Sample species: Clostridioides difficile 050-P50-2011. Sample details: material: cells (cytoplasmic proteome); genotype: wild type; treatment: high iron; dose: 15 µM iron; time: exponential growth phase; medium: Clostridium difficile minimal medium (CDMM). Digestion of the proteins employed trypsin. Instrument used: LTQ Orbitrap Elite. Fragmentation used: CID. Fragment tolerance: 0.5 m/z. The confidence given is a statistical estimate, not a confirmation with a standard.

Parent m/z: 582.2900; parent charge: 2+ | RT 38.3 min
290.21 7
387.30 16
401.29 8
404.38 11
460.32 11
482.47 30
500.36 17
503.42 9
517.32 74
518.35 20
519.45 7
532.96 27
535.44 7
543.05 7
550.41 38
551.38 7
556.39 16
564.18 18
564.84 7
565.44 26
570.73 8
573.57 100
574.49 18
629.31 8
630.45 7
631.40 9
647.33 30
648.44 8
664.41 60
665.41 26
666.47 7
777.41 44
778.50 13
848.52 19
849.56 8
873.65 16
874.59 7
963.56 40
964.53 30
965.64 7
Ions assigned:
| m/z | ion |
|---|---|
| 290.21 | y2 +DR |
| 460.32 | y4 +GL |
| 517.32 | y5 +G |
| 664.41 | y6 +M[Oxidation] |
| 777.41 | y7 +L |
| 848.52 | y8 +A |
| 963.56 | y9 +D |
| 532.96 | y10 2+ +T |
| 387.30 | b4 |
| 500.36 | b5 +L |
| 647.33 | b6 +M[Oxidation] |
| 629.31 | b6-H2O |
| 482.47 | y9 2+ or b5-H2O |
| 573.57 | precursor-H2O 2+ |
| 518.35 | y5 isotope |
| 648.44 | b6 isotope |
| 665.41 | y6 isotope |
| 778.50 | y7 isotope |
| 849.56 | y8 isotope |
| 964.53 | y9 isotope |
Peptide call: VTDALM[Oxidation]GGLDR
Reliability: confident
PTMs: oxidation on M6
Calculated mass: 1162.5652 Da
Precursor error: +0.2 ppm
Explained intensity: 71%
Bond coverage: 8 of 10
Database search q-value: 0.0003
Measured neutral mass: 1162.565 Da